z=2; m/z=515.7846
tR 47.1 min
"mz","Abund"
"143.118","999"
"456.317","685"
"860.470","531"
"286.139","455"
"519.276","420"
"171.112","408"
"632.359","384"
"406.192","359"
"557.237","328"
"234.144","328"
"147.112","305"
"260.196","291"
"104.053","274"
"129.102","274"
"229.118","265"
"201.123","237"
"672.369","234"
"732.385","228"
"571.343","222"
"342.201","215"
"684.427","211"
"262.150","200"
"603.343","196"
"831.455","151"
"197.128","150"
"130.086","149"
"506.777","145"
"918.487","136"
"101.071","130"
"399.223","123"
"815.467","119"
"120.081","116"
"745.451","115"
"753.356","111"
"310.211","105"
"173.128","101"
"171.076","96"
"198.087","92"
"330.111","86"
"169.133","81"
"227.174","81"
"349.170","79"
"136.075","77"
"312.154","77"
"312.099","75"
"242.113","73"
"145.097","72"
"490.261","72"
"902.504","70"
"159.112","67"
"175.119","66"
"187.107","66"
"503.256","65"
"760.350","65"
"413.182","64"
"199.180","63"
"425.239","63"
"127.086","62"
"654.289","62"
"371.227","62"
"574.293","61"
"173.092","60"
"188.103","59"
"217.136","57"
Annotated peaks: 147.11 (y1+) | 260.20 (y2+) | 456.32 (y4+) | 571.34 (y5+) | 684.43 (y6+) | 815.47 (y7+) | 902.50 (y8+) | 129.10 (y1-H2O+) | 130.09 (y1-NH3+) | 198.09 (b2-H2O+) | 330.11 (b3-NH3+) | 557.24 (b5-H2O+) | 654.29 (b6-H2O+) | 753.36 (b7-H2O+) | 101.07 (a1+) | 188.10 (a2+) | 506.78 (precursor-H2O++) | 310.21 (int PVL) | 312.15 (int DPV) | 425.24 (int LDPV) | 104.05 (Imm-M)
Best match: QSMLDPVLK [0.99]
Chemical formula: C45H79N11O14S | Calculated mass: 1029.5529 Da | Precursor error: +1.7 ppm | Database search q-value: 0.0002 | Precursor neutral mass: 1029.555 Da | Residues whose order the peaks leave open: P6-V7

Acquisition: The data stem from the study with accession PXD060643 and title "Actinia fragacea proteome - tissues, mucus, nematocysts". The sample derives from Actinia fragacea. Recorded for this sample: material: nematocysts; extract: SDT buffer protein extract, trypsin digest. Proteolytic enzyme: trypsin. Tandem mass spectra were obtained on Q Exactive HF.